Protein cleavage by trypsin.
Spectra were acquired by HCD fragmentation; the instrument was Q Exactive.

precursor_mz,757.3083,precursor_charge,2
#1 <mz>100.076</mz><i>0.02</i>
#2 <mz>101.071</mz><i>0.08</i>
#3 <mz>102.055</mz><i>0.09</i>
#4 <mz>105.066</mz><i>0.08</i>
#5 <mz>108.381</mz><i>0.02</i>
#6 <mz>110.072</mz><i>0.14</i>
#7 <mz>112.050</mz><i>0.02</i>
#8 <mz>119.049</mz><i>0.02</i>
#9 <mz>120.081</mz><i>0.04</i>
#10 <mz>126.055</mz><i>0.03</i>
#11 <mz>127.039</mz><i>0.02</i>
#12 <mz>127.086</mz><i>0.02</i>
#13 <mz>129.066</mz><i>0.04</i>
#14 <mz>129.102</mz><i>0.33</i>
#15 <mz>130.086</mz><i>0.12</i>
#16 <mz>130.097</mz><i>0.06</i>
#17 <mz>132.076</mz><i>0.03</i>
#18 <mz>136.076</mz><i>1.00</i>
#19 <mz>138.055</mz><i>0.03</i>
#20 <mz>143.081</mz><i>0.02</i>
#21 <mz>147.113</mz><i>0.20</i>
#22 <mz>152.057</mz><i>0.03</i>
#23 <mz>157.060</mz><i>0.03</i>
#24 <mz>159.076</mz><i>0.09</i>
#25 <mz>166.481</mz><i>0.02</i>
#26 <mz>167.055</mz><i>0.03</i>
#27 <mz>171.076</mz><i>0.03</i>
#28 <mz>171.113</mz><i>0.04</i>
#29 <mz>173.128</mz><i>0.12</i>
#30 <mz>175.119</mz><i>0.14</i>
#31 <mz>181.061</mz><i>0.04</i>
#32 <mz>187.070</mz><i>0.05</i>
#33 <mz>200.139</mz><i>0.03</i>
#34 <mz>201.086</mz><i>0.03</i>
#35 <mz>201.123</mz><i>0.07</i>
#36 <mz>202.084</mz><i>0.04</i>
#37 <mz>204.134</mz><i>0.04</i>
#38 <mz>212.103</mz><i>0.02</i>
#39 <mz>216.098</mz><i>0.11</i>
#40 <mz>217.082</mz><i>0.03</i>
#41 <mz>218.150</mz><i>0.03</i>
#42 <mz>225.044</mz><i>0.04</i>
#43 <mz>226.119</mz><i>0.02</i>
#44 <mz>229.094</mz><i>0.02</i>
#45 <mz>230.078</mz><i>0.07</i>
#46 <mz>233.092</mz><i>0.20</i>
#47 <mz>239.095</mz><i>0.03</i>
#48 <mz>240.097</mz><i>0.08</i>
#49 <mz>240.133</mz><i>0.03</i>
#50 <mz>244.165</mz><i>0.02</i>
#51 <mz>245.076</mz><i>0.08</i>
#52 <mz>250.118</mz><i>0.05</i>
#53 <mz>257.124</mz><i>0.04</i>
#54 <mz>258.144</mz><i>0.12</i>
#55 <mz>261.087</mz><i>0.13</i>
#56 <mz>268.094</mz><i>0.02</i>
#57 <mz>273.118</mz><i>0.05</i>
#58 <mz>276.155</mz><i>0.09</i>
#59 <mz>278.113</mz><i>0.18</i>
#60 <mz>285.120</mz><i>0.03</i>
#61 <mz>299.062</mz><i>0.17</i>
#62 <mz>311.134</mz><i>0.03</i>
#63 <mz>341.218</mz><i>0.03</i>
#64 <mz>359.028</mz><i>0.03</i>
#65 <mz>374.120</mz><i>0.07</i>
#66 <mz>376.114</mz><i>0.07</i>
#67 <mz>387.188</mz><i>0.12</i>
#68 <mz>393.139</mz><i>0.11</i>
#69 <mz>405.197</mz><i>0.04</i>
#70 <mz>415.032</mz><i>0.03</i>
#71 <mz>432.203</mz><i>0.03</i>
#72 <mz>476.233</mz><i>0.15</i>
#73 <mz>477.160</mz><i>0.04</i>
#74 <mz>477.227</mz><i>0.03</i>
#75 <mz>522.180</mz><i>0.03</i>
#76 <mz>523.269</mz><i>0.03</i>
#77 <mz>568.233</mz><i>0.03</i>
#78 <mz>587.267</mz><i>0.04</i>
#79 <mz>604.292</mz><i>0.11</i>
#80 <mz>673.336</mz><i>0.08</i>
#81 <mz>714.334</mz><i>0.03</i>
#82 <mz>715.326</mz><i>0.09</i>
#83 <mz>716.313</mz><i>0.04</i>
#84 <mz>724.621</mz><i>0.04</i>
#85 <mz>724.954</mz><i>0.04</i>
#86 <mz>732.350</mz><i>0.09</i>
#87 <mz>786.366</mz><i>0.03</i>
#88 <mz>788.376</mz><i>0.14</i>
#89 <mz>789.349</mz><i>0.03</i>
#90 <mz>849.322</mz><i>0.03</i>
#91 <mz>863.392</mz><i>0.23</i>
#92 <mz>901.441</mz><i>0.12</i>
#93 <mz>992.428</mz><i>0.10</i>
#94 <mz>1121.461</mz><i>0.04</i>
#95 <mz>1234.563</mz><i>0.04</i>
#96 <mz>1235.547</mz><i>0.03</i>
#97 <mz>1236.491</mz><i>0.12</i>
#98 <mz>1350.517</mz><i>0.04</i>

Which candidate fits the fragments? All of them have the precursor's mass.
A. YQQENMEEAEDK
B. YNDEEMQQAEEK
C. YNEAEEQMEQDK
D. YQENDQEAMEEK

Pick B, YNDEEMQQAEEK. The b and y ions that match come to 1 for A, 13 for B, 3 for C and 3 for D.

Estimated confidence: 99%
Fragment annotation: 101.071 (immonium Q) | 102.055 (immonium E) | 129.102 (y1-H2O) | 130.086 (y1-NH3) | 136.076 (immonium Y) | 147.113 (y1) | 201.086 (internal AE) | 217.082 (internal DE-CO) | 230.078 (internal ND) | 245.076 (internal DE) | 250.118 (a2) | 257.124 (internal QQ) | 258.144 (y2-H2O) | 261.087 (b2-NH3) | 276.155 (y2) | 278.113 (b2) | 374.120 (internal DEE) | 376.114 (b3-NH3) | 387.188 (y3-H2O) | 393.139 (b3) | 405.197 (y3) | 432.203 (y7 2+) | 476.233 (y4) | 522.180 (b4) | 587.267 (y5-NH3) | 604.292 (y5) | 714.334 (y6-H2O) | 715.326 (y6-NH3) | 732.350 (y6) | 863.392 (y7) | 992.428 (y8) | 1236.491 (y10)